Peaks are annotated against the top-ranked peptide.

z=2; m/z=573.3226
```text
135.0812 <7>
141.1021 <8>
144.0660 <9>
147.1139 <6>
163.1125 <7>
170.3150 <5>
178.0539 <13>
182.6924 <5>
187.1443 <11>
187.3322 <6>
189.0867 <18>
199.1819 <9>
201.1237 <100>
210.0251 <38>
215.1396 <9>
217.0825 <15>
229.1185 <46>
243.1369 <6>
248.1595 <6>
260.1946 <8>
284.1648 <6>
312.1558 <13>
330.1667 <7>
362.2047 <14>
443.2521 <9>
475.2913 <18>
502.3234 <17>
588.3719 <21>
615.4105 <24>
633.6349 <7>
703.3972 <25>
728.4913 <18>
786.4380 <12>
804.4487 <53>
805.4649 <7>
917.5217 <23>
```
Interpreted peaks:
147.1139 → y1 +K
248.1595 → y2 +T
362.2047 → y3 +N
475.2913 → y4 +L
588.3719 → y5 +L
703.3972 → y6 +N[Deamidated]
804.4487 → y7 +T
917.5217 → y8 +I
229.1185 → b2 +DI
443.2521 → b4 +IT
786.4380 → y7-H2O
201.1237 → a2
187.1443 → int IT-CO
189.0867 → int TN[Deamidated]-CO
215.1396 → int IT
217.0825 → int TN[Deamidated]
312.1558 → int ITN[Deamidated]-H2O
330.1667 → int ITN[Deamidated]
Candidate: DIITN[Deamidated]LLNTK
Chance of being right: 0.99
Alternatives: nothing close
Formula: C50H88N12O18
Calculated monoisotopic mass: 1144.6340 Da
Precursor error: -2.9 ppm
Intensity explained: 67%
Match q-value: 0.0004
Precursor neutral mass: 1144.631 Da

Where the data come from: The enzyme used for digestion was trypsin. MS/MS on Q Exactive, fragmentation by HCD.